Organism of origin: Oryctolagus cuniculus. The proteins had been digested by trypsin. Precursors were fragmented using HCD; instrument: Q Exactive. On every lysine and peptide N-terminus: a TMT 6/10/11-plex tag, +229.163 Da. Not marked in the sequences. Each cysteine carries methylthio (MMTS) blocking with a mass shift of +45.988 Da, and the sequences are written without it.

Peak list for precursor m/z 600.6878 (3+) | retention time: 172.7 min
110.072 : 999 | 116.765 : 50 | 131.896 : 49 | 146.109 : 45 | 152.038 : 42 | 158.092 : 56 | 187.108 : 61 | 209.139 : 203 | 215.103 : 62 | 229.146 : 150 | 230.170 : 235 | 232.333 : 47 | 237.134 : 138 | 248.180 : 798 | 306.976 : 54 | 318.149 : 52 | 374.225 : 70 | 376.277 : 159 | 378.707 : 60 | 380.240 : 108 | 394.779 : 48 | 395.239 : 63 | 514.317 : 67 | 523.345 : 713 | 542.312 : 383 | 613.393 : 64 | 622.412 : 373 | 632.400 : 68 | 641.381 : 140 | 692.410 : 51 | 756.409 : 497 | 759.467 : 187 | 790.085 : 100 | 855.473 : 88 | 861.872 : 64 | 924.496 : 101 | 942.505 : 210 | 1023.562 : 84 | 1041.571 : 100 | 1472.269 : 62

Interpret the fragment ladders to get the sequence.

Given a precursor m/z of 600.6878 and a charge of 3+, the neutral mass equals 1799.042 Da.

Stepping through the y ions from the C-terminus, beginning from water plus a proton (19.018):
y1 376.277: +357.259 = K(+229.16)
y2 523.345: +147.068 = F
y3 622.412: +99.067 = V
y4 759.467: +137.055 = H
Remaining mass between the last y ion and MH+: 1040.58 = residues not identified by this step

Stepping through the b ions from the N-terminus, beginning from a proton (1.007):
b2 374.225: +373.218 = a gap that fits G + S, after taking off the terminal +229.16 (order open)
b4 542.312: +168.087 = a gap that fits A + P (order open)
b5 641.381: +99.069 = V
b6 756.409: +115.028 = D
b7 855.473: +99.064 = V
b8 942.505: +87.032 = S
b9 1041.571: +99.066 = V

So far the sequence reads <373.218><168.087>VDVSVHVFK, with masses in place of the unread parts.

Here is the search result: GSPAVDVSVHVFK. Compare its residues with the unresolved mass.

Gap 373.218 -> (+229.16)-GS (373.216)
Gap 168.087 -> PA (168.090)
The whole peptide comes to 1799.035 Da, against 1799.042 measured.

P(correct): 99%
Peak identities: immonium H (110.07); internal VS (187.11); internal VH-CO (209.14); internal VD (215.10); tag ion (230.17); internal VH (237.13); b2 (374.23); y1 (376.28); y4++ (380.24); y7-NH3++ (514.32); y2 (523.35); b4 (542.31); y3 (622.41); b5 (641.38); b6 (756.41); y4 (759.47); b7 (855.47); b8-H2O (924.50); b8 (942.51); b9-H2O (1023.56); b9 (1041.57)